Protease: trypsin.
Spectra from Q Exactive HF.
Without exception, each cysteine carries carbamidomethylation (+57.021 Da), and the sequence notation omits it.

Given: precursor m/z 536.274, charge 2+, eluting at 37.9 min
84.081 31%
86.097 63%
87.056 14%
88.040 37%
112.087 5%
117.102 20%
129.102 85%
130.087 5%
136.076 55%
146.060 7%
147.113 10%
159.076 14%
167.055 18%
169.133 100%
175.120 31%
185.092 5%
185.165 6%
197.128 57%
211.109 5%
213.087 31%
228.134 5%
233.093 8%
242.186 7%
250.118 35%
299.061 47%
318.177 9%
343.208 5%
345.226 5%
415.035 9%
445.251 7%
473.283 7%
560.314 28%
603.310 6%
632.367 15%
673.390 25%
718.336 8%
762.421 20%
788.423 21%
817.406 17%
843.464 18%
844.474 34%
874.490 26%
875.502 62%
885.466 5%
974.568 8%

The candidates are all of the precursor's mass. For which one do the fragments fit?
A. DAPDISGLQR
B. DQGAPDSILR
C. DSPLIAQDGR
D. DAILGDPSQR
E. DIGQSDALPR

Result: A, DAPDISGLQR. The b and y ions that match come to 6 for A, 1 for B, 1 for C, 2 for D and 1 for E.

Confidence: high
Marked peaks:
86.097	immonium L/I
88.040	a1
112.087	immonium R-NH3
159.076	a2
175.120	y1
473.283	y4
560.314	y5
673.390	y6
788.423	y7
885.466	y8
Probably mixed in: NYDGVLKVDGEVGNK (3+), giving y1 147.113, y3 318.177, y6 603.310, y7 718.336, y8 817.406